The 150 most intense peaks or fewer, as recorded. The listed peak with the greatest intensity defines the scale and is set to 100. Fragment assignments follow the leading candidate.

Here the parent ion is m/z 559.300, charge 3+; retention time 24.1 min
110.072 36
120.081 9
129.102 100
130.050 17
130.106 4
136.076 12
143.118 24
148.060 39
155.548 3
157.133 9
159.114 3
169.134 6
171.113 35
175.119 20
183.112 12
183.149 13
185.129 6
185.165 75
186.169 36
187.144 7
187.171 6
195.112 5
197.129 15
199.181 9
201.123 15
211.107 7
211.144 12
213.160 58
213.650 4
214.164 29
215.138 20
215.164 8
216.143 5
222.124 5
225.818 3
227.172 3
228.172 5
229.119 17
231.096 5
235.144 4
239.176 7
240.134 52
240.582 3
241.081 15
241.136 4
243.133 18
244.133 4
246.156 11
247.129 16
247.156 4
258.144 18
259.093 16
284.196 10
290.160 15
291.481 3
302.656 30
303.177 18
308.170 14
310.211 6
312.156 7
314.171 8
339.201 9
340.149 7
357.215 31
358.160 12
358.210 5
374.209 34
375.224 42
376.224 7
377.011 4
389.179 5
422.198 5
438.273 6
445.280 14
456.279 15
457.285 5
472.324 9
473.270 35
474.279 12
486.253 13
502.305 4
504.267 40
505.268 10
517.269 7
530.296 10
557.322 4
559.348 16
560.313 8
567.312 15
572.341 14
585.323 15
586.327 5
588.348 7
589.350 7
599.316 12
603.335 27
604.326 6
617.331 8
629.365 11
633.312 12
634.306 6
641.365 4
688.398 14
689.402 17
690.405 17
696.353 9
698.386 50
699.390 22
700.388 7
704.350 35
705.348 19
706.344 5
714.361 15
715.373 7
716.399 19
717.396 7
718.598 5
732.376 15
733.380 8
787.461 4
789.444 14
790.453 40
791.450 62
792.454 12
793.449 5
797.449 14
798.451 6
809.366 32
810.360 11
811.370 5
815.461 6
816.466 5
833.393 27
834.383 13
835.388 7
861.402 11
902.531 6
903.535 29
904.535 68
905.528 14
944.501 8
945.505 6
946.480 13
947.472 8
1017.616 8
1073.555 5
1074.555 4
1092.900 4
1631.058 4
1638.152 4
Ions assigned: y1 +E 148.060; y2 +V 247.129; y3 +K 375.224; y4 +E 504.267; y5 +V 603.335; y6 +E 732.376; b2 +VP 197.129; b3 +L 310.211; b4 +Y 473.270; b5 +V 572.341; b6 +G 629.365; b7 +S 716.399; b8 +V 815.461; b9 +E 944.501; b10 +E 1073.555; b13++ +VEK 715.373; y1-H2O 130.050; y2-H2O 229.119; y3-H2O 357.215; y4-H2O 486.253; y5-H2O 585.323; y6-H2O 714.361; b7-H2O 698.386; b8-H2O 797.449; a2 169.134; a4 445.280; a7 688.398; internal-VEE-H2O 340.149; internal-VEE 358.160; internal-PLY 374.209; internal-LYV 376.224; internal-VEKV 456.279; internal-PLYVG 530.296; internal-PLYVGS 617.331; Y immonium 136.076; internal-VEKV isotope 457.285; y4 isotope 505.268; y5-H2O isotope 586.327; b7-H2O isotope 699.390; b7-H2O 2nd isotope 700.388; b7 isotope 717.396; y6 isotope 733.380; b8-H2O isotope 798.451; b8 isotope 816.466; b9 isotope 945.505; b10 isotope 1074.555
Top candidate: VPLYVGSVEEVEKVE, probability 98%
Modified residues: none | Bonds covered: 13 of 14 | Precursor neutral mass: 1674.878 Da | Termini: one end was not made by the enzyme | Order not shown by the fragments: V1-P2

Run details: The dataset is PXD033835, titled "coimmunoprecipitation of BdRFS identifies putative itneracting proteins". organism=Brachypodium distachyon. Protease for the digest: trypsin. Tandem mass spectra were obtained on Q Exactive HF by means of HCD fragmentation.